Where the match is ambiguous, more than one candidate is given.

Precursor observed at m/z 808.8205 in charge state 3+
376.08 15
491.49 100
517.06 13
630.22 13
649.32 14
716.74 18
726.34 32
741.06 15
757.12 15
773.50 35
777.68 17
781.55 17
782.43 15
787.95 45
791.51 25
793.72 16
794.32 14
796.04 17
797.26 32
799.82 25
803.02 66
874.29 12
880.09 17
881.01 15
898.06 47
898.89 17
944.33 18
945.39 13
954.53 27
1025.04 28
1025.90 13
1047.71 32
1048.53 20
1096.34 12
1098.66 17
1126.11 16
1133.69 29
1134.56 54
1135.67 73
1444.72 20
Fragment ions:
ion	m/z
y4++	491.49
precursor-H2O+++	803.02
y13++	898.06
y10++	797.26
y15++	1047.71
b5-H2O+	726.34
b15++	1025.04
y14++	954.53
b7+	944.33
y1+	376.08
y9++	741.06
b2+	517.06
b3+	630.22
b7+ isotope	945.39
Putative peptide: [TMT6plex]-TWIGGSILASLDTFK[TMT6plex]K[TMT6plex] - secure, 99%
Mods: a TMT 6/10/11-plex tag on the N-terminus, a TMT 6/10/11-plex tag on K15 and a TMT 6/10/11-plex tag on K16
Calculated monoisotopic mass: 2423.4397 Da
Bond coverage: 7 of 15
Precursor neutral mass: 2423.440 Da
Specificity: one end was not made by the enzyme

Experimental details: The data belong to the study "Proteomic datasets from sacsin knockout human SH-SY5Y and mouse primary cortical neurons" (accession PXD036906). The sample material stems from Mus musculus. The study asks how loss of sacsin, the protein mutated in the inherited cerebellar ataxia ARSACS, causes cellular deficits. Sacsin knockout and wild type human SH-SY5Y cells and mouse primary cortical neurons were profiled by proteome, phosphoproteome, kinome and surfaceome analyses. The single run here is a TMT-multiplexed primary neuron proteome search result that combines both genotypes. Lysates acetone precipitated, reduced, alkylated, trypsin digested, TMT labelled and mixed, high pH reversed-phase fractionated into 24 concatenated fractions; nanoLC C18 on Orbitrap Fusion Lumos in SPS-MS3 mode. Digestion protease: trypsin. Fragmentation used: CID. The fragment scans are low resolution (about ±0.5 m/z).